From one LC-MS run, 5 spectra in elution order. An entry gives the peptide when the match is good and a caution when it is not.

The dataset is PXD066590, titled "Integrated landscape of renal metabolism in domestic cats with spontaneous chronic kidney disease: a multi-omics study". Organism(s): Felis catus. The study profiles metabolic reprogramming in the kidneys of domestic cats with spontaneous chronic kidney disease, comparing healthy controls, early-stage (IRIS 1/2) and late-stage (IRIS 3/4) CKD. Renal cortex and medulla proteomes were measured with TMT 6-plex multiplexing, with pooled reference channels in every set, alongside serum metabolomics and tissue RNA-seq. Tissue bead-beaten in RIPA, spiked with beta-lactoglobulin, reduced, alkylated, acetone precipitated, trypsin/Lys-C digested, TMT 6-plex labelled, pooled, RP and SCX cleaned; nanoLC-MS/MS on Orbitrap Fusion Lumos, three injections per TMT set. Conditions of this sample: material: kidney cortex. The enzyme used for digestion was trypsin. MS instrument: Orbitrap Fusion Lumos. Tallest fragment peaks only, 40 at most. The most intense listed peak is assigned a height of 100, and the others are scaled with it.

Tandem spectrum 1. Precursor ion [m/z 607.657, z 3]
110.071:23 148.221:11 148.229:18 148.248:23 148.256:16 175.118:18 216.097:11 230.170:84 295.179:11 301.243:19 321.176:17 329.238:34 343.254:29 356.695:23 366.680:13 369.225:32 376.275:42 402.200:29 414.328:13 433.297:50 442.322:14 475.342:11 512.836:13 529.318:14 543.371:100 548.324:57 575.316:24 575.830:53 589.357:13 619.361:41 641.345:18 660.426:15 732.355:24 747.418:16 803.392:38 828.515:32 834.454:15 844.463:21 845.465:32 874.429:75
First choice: (+229.16)-VENC(+57.02)AALSGAAN(+0.98)GK(+229.16) (high)
PTMs: a TMT 6/10/11-plex tag on the N-terminus, carbamidomethylation on C4, deamidation on N12 and a TMT 6/10/11-plex tag on K14; Elemental formula: C70[13C]8H131N19[15N]2O26S; Observed mass: 1819.949 Da
Peak annotations: int. SGA = 216.097, whole tag = 230.170, a1 = 301.243, b1 = 329.238, y1 = 376.275, y2 = 433.297, y3 = 548.324, y4 = 619.361, b4 = 732.355, y6 = 747.418, b5 = 803.392, y7 = 834.454, b6 = 874.429

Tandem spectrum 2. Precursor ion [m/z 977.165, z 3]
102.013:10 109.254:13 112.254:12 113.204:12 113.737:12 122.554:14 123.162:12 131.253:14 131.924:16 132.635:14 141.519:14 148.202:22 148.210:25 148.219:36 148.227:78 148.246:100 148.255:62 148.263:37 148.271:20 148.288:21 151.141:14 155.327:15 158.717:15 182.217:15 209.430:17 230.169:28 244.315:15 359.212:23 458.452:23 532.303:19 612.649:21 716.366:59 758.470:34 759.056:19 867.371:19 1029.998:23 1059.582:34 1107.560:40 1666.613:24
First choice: (+229.16)-EIEDPDDQK(+229.16)PEDWDERPK(+229.16) at M+1 (low) or (+229.16)-EIEDPDDQ(+0.98)K(+229.16)PEDWDERPK(+229.16) (very low)
Observed mass: 2928.473 Da (M+1 peak)
Peak annotations (top candidate): whole tag = 230.169, b1 = 359.212, b4 = 716.366, y4 = 758.470, y6 = 1059.582

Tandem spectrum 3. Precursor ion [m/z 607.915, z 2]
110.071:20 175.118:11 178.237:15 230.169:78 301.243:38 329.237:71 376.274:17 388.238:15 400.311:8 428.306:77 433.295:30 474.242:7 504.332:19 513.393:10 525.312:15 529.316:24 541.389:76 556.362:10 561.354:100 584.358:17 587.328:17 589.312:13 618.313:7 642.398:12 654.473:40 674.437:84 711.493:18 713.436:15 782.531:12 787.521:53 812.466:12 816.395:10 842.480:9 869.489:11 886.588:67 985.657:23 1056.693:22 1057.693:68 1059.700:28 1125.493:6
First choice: (+229.16)-VVIIGAGK(+229.16) (high)
PTMs: a TMT 6/10/11-plex tag on the N-terminus and a TMT 6/10/11-plex tag on K8; Elemental formula: C51[13C]8H105N11[15N]2O13; Observed mass: 1213.815 Da
Peak annotations: whole tag = 230.169, a1 = 301.243, b1 = 329.237, y1 = 376.274, a2 = 400.311, b2 = 428.306, y2 = 433.295, y3 = 504.332, a3 = 513.393, b3 = 541.389, y4 = 561.354, b4 = 654.473, y5 = 674.437, b5 = 711.493, b6 = 782.531, y6 = 787.521, y7 = 886.588

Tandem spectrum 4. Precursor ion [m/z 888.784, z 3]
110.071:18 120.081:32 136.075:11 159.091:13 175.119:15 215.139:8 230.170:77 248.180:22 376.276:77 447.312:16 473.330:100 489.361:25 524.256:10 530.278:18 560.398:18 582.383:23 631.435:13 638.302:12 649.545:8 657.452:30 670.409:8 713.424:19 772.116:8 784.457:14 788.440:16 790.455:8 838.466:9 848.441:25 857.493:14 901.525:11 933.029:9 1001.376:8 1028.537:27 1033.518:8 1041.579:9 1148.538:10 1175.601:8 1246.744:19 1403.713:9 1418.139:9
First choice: (+229.16)-GPVVMAEDFLDIN(+0.98)GQPINPHDR (fairly high) or (+229.16)-GPVVMAEDFLDINGQPINPHDR at M+1 (very low)
PTMs: a TMT 6/10/11-plex tag on the N-terminus and deamidation on N13; Elemental formula: C114[13C]4H183N30[15N]O37S; Observed mass: 2663.330 Da
Peak annotations (top candidate): Imm-H = 110.071, Imm-F = 120.081, y1 = 175.119, whole tag = 230.170, y4 = 524.256, b4 = 582.383, y5 = 638.302, b5 = 713.424, b6 = 784.457, y7 = 848.441, b8 = 1028.537, y9 = 1033.518, y10 = 1148.538, b9 = 1175.601, b11 = 1403.713

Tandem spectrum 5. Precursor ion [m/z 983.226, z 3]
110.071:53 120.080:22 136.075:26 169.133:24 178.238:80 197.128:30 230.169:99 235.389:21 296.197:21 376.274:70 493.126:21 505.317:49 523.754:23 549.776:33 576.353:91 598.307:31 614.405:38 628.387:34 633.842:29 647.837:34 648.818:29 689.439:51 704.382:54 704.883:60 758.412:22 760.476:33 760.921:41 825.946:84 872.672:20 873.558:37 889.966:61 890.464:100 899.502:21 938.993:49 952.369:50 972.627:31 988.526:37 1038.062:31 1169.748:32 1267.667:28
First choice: unknown
Observed mass: 2946.656 Da